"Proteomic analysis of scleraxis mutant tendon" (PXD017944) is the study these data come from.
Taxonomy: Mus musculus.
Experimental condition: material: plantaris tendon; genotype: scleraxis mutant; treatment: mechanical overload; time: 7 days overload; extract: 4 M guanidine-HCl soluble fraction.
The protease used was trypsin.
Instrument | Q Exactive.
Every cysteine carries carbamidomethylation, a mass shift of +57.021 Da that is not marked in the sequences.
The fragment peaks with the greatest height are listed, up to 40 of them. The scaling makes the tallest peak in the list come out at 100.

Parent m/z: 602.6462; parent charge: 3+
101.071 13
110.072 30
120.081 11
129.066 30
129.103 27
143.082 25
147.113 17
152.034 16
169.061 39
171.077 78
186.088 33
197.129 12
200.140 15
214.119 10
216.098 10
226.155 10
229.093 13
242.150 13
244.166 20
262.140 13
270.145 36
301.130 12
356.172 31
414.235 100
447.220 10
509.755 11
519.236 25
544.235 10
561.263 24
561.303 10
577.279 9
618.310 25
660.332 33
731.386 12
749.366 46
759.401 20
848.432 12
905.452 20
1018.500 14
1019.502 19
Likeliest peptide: FAHYVITSQVVNNADK
Match confidence: secure, 99%
Lower-ranked matches: none close
Molecular formula: C81H124N22O25
Monoisotopic mass: 1804.9108 Da
Bond coverage: 10 of 15
Species: Mus musculus
Residues whose order the peaks leave open: F1-H3, T7-Q9, N13-A14
Assignments: {"101.071": "immonium Q", "110.072": "immonium H", "120.081": "immonium F", "129.103": "y1-H2O", "147.113": "y1", "262.140": "y2", "356.172": "b3", "414.235": "internal-SQVV", "447.220": "y4", "519.236": "b4", "544.235": "y5-NH3", "561.263": "y5", "618.310": "b5", "660.332": "y6", "731.386": "b6", "759.401": "y7"}